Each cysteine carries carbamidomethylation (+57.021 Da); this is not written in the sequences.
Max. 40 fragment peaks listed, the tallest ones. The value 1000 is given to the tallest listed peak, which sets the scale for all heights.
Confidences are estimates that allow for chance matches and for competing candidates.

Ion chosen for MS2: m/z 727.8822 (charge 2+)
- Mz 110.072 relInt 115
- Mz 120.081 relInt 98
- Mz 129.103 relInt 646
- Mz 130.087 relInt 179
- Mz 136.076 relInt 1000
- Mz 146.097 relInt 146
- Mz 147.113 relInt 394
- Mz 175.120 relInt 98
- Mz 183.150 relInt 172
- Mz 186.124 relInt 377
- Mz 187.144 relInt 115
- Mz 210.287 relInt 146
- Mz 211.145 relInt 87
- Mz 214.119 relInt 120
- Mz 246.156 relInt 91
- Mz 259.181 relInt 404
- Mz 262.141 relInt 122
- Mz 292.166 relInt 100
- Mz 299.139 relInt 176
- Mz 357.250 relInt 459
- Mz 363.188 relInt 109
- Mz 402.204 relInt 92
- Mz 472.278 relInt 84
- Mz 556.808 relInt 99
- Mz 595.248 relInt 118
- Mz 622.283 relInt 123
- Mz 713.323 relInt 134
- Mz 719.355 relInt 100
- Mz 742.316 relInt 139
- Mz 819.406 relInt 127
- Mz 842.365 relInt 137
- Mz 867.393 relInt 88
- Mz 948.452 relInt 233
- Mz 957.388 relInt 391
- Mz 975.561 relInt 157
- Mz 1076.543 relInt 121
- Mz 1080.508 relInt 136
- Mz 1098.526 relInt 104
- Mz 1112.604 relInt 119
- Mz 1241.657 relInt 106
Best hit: NVEHDFLKDPIK
Probability correct: 99%
Elemental formula: C66H103N17O20; Calculated monoisotopic mass: 1453.7565 Da; Backbone bonds with an ion: 8 of 11; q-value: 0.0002; From protein: Cytosol non-specific dipeptidase (pepD, Q189Q4); Location: 87-98; Organism: Clostridioides difficile; Measured neutral mass: 1453.750 Da; Order not shown by the fragments: N1-V2, L7-K8, P10-I11
Peak identities:
110.072 imm H
120.081 imm F
129.103 y1-H2O
130.087 y1-NH3
147.113 y1
186.124 a2
214.119 b2
357.250 y3
472.278 y4
556.808 y9++
595.248 b5
742.316 b6
975.561 y8
1080.508 b9-H2O
1098.526 b9
1112.604 y9
1241.657 y10

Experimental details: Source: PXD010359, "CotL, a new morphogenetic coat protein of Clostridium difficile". The sample derives from Clostridioides difficile 630. Sample conditions: strain: 630; material: spores; extract: total spore proteins, urea 8 M. The enzyme used for digestion was trypsin. These are HCD spectra acquired on Q Exactive HF.